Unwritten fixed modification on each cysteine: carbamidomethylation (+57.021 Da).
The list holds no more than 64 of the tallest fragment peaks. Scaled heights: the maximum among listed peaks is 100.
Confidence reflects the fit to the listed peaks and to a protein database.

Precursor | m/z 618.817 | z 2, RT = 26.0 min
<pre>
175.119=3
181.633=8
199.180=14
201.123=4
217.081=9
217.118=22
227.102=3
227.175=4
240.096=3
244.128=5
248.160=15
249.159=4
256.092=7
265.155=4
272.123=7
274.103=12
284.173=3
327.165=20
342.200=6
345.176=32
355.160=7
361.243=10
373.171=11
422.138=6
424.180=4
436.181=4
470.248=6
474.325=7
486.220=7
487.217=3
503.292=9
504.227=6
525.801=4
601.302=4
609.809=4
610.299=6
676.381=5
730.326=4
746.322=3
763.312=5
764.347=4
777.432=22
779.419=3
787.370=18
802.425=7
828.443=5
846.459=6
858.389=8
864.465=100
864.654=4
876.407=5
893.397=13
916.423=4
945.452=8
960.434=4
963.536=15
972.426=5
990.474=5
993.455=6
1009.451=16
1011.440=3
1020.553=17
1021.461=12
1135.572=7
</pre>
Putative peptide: TDGVSTSDIITK
Probability: 99%
PTMs: none | Chemical formula: C51H89N13O22 | Matched intensity: 57% | Bonds covered: 9 of 11 | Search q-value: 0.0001 | From protein: choline-phosphate cytidylyltransferase (PCT1, A6ZUL2) | Residues: 224-235
Marked peaks: {"199.18": "internal II-CO", "217.08": "b2+", "227.18": "internal II", "244.13": "internal GVS", "248.16": "y2+", "256.09": "b3-H2O+", "272.12": "internal DGV", "274.10": "b3+", "342.20": "internal DII", "345.18": "a4+", "355.16": "b4-H2O+", "361.24": "y3+", "373.17": "b4+", "474.33": "y4+", "609.81": "prec-H2O++", "610.30": "prec-NH3++", "676.38": "y6+", "763.31": "b8+", "777.43": "y7+", "846.46": "y8-H2O+", "858.39": "b9-H2O+", "864.47": "y8+", "963.54": "y9+", "1020.55": "y10+", "1135.57": "y11+"}

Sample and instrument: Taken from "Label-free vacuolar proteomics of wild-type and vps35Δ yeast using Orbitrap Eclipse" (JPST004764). Biological source: Saccharomyces cerevisiae. Sample conditions: strain: BY4741; material: isolated vacuoles; genotype: vps35 deletion; time: stationary phase. Proteins were subjected to digestion with trypsin. Instrument used: Orbitrap Eclipse. Fragmentation used: HCD.